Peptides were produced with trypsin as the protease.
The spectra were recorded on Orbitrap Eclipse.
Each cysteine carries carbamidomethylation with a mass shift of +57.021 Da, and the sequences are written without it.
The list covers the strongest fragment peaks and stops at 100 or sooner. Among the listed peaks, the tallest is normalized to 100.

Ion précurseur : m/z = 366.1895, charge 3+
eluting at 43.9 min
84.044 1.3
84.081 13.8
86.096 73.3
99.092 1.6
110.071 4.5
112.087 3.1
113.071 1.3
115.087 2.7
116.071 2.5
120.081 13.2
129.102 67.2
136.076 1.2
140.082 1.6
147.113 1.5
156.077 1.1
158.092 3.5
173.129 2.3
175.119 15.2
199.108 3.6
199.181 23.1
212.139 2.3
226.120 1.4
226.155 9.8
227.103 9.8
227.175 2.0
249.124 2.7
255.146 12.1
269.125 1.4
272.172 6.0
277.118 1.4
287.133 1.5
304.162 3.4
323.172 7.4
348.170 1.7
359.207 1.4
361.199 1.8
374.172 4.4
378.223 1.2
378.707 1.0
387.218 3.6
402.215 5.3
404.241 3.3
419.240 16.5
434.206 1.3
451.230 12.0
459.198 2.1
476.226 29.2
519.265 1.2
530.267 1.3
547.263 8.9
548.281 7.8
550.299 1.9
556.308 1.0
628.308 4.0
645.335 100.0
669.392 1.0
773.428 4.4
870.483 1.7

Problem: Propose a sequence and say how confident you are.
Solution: RGFDAVFER - 99%

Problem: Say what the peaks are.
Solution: 476.226 [b4], 175.119 [y1], 120.081 [immonium F], 451.230 [y3], 547.263 [b5], 158.092 [y1-NH3], 304.162 [y2], 112.087 [immonium R-NH3], 459.198 [b4-NH3], 550.299 [y4], 361.199 [b3], 287.133 [y2-NH3], 226.120 [y3^2+], 434.206 [y3-NH3], 84.044 [immonium E-H2O], 519.265 [a5]